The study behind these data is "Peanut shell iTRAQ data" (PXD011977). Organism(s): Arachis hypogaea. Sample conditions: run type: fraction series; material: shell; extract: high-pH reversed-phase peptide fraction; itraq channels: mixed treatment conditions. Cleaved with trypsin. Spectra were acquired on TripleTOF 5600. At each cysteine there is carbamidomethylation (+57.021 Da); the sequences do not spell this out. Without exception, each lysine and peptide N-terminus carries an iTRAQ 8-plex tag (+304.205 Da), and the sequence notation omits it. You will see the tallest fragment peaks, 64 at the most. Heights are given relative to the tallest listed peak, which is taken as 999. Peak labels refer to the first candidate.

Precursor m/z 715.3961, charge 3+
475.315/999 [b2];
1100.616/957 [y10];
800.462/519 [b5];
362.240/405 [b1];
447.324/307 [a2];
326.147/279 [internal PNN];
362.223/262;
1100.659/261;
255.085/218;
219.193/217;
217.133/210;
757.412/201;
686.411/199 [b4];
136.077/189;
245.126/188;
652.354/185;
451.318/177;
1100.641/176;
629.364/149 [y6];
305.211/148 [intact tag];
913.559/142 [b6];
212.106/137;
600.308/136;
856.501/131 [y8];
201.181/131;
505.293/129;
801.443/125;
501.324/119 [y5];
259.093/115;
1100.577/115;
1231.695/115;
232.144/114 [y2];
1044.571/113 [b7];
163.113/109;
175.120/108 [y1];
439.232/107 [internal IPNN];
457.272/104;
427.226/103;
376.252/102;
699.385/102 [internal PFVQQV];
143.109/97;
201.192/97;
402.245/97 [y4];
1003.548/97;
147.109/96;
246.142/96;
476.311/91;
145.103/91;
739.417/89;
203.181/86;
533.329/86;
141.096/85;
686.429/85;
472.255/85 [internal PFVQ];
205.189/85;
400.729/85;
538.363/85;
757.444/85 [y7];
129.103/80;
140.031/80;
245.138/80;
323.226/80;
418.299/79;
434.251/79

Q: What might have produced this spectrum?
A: GIPNNLMPFVQQVAVGR [confident]

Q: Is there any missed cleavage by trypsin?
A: No site was missed.

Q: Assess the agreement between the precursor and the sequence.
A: Computed m/z 715.4032, giving -10.0 ppm error.

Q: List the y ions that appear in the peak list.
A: y1, y2, y4, y5, y6, y7, y8 and y10.

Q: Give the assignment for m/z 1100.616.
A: mz=1100.616; ion=y10; description=the last 10 residues (PFVQQVAVGR), charge 1+